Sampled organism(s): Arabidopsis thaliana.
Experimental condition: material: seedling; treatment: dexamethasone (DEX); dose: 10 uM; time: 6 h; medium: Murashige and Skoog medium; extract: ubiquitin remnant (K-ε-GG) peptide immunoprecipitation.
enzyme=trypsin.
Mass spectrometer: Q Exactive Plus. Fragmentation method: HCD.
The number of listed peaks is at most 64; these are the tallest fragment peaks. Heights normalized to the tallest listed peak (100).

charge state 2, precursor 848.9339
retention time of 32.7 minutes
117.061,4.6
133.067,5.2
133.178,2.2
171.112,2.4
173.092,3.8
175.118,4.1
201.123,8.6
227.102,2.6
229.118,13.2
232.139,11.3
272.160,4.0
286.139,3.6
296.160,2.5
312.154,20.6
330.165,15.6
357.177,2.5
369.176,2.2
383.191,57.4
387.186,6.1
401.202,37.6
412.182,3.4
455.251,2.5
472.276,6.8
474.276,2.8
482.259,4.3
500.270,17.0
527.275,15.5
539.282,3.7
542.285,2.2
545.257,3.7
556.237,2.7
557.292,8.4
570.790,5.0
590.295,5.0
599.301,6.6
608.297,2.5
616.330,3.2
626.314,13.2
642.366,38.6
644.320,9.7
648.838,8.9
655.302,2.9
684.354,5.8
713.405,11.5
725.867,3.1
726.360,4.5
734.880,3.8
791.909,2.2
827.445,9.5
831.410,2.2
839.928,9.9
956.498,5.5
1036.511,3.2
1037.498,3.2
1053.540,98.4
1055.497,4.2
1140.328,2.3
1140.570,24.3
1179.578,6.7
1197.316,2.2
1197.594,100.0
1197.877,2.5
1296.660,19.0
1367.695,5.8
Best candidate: DLTAVGSPENAPAK[+114.0429]GR (0.99)
Formula: C70H117N23O26
Error: -0.4 ppm
Share of listed intensity explained: 91%
Backbone bonds with an ion: 12 of 15
Neutral mass: 1695.853 Da
Order not fixed by the main ion series: D1-L2, P8-E9, P12-A13
Fragment matches:
1197.594 y11
1053.540 y9
383.191 b4-H2O
642.366 y5
401.202 b4
1140.570 y10
312.154 b3-H2O
1296.660 y12
500.270 b5
330.165 b3
527.275 y9^2
229.118 b2
626.314 b7-H2O
713.405 y6
232.139 y2
839.928 precursor-H2O^2
644.320 b7
827.445 y7
648.838 y12^2
201.123 a2
557.292 b6
472.276 a5
1179.578 y11-H2O
599.301 y11^2
1367.695 y13
684.354 y13^2
570.790 y10^2
590.295 y11-H2O^2
726.360 y14-NH3^2
482.259 b5-H2O
1055.497 b11
175.118 y1
272.160 TAV internal
734.880 y14^2
173.092 TA internal
539.282 b6-H2O
412.182 PENA internal
1036.511 y9-NH3
616.330 a7
725.867 y14-H2O^2
474.276 y3
227.102 PE internal
171.112 AV internal